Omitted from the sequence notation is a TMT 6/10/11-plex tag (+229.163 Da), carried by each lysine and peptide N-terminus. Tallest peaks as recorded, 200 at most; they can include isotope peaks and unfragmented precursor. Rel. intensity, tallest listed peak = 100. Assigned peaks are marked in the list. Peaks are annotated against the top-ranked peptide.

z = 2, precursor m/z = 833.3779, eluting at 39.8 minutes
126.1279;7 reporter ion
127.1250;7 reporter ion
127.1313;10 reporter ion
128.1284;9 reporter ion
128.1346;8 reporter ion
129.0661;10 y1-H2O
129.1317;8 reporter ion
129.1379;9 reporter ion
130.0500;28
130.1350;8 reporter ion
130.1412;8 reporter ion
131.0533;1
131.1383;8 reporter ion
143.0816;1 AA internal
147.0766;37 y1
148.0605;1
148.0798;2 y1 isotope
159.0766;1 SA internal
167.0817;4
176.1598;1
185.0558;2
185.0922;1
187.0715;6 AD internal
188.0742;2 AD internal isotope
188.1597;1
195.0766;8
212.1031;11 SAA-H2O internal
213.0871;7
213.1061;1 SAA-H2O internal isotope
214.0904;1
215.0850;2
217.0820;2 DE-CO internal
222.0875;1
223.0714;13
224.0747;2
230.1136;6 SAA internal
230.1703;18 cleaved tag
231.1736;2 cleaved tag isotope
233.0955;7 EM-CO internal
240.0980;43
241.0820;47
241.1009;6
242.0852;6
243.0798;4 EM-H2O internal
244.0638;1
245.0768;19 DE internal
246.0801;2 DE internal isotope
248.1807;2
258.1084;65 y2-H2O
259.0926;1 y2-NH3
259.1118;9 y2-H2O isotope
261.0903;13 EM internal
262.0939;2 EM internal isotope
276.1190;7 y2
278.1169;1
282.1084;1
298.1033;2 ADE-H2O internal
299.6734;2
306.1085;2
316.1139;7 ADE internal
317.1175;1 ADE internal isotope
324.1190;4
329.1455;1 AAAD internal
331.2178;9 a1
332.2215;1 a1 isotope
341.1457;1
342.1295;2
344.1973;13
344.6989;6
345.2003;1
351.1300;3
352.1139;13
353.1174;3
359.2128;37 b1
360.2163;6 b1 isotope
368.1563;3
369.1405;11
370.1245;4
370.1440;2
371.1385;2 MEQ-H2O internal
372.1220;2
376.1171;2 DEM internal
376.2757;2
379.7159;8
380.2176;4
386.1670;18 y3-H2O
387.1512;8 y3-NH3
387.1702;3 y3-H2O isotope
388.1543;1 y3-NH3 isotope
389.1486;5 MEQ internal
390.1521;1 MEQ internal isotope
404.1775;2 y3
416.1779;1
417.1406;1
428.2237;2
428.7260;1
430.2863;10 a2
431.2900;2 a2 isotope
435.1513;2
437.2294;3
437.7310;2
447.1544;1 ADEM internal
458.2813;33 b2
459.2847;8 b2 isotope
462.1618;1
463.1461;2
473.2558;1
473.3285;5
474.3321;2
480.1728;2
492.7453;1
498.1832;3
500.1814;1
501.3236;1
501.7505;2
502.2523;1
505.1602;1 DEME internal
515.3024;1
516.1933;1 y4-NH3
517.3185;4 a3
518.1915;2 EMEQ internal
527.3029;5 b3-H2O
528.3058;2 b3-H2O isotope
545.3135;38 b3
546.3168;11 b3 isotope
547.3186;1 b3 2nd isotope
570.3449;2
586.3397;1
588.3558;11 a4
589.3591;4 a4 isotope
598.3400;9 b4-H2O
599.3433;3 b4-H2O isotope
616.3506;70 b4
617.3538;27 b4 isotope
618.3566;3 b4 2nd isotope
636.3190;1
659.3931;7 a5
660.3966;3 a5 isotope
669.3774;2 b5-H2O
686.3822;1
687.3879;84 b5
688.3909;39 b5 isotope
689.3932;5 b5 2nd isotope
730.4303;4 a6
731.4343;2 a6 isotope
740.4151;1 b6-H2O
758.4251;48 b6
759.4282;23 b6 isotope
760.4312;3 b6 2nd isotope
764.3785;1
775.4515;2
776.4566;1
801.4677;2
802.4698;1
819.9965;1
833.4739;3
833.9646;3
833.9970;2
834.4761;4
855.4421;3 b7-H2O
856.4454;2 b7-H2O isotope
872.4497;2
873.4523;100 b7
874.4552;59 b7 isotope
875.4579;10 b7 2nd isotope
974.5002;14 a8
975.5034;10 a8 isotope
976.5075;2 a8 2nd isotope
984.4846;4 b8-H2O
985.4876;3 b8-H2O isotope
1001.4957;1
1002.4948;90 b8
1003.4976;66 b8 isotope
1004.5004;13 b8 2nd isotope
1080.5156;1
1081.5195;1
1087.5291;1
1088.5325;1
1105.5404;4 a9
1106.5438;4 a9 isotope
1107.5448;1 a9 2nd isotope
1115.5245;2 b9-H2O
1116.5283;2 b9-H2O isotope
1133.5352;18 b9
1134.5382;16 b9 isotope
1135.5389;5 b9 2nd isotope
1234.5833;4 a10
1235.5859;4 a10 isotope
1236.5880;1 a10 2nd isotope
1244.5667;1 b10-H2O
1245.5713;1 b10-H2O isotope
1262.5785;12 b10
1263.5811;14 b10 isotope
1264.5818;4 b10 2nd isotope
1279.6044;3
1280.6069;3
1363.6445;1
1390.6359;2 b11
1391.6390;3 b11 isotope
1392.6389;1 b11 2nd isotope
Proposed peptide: EVSAAADEMEQEQ (99%)
Elemental formula: C64[13C]4H109N16[15N]O29S
Theoretical neutral mass: 1664.7402 Da
Matched intensity: 80%
Cleavages seen: 12 of 12
Precursor neutral mass: 1664.741 Da
Residues whose order the peaks leave open: none

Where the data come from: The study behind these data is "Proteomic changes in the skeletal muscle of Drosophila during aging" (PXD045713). organism=Drosophila melanogaster. Conditions of this sample: run type: fraction series; strain: w1118; material: thorax (skeletal muscle), male; mixed conditions: age 1 week and 8 weeks; fraction: 12. Proteins were proteolysed with trypsin. The fragmentation method was HCD, and the measurements were made on Orbitrap Fusion.